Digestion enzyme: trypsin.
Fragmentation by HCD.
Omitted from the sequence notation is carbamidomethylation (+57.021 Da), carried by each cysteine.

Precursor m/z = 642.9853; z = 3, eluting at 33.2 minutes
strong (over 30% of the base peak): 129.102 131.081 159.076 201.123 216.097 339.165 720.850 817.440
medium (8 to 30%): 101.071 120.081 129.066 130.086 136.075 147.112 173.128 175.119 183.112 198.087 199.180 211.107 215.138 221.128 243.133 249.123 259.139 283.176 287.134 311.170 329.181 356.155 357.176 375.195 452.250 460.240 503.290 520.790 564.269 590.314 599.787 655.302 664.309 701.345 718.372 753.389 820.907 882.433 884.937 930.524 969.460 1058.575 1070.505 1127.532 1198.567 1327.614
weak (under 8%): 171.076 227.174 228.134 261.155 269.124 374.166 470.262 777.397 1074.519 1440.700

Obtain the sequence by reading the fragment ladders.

Converting the precursor at m/z 642.9853 (3+) to neutral mass gives 1925.934 Da.

y series, reading in from the C-terminus, initial value water plus a proton (19.018):
y1 147.112: +128.094 = K
y2 261.155: +114.043 = N
y3 375.195: +114.040 = N
y4 503.290: +128.095 = K
y6 753.389: +250.099 = possibly S + Y
y7 882.433: +129.044 = E
y8 969.460: +87.027 = S
y9 1070.505: +101.045 = T
y10 1127.532: +57.027 = G
y11 1198.567: +71.035 = A
y12 1327.614: +129.047 = E
y13 1440.700: +113.086 = L/I
From the final y ion to the whole peptide (MH+): 486.24 = a gap (residues unknown)

b ladder, starting at 1.007 for a proton, read from the N-terminus:
b2 159.076: +158.069 = possibly A + S, or G + T
b3 216.097: +57.021 = G
b4 287.134: +71.037 = A
b5 374.166: +87.032 = S

Given the precursor mass, the b ion at 374.166 and the y ion at 1440.700 break bonds that are 113.08 apart: L/I

That gives [158.069 Da]GASLLEAGTSE[250.099 Da]KNNK; these steps do not settle the rest. L = Leu or Ile.

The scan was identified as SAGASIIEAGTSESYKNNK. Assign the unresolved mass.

158.069: SA, 158.069 by calculation
250.099: SY, 250.095 by calculation
Peptide mass: 1925.933 Da (calculated).

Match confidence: 99%
Matched peaks: 101.071 (int AG-CO) | 129.066 (int AG) | 129.102 (y1-H2O) | 130.086 (y1-NH3) | 131.081 (y2++) | 136.075 (Imm-Y) | 147.112 (y1) | 159.076 (b2) | 173.128 (int SI-CO) | 183.112 (int SI-H2O) | 198.087 (b3-H2O) | 199.180 (int II-CO) | 201.123 (int SI) | 215.138 (int IE-CO) | 216.097 (b3) | 227.174 (int II) | 243.133 (int IE) | 259.139 (a4) | 261.155 (y2) | 269.124 (b4-H2O) | 287.134 (b4) | 329.181 (int GASI) | 356.155 (b5-H2O) | 374.166 (b5) | 375.195 (y3) | 503.290 (y4) | 564.269 (y10++) | 599.787 (y11++) | 655.302 (y12-H2O++) | 664.309 (y12++) | 720.850 (y13++) | 753.389 (y6) | 777.397 (y14++) | 820.907 (y15++) | 882.433 (y7) | 884.937 (y17++) | 969.460 (y8) | 1070.505 (y9) | 1127.532 (y10) | 1198.567 (y11) | 1327.614 (y12) | 1440.700 (y13)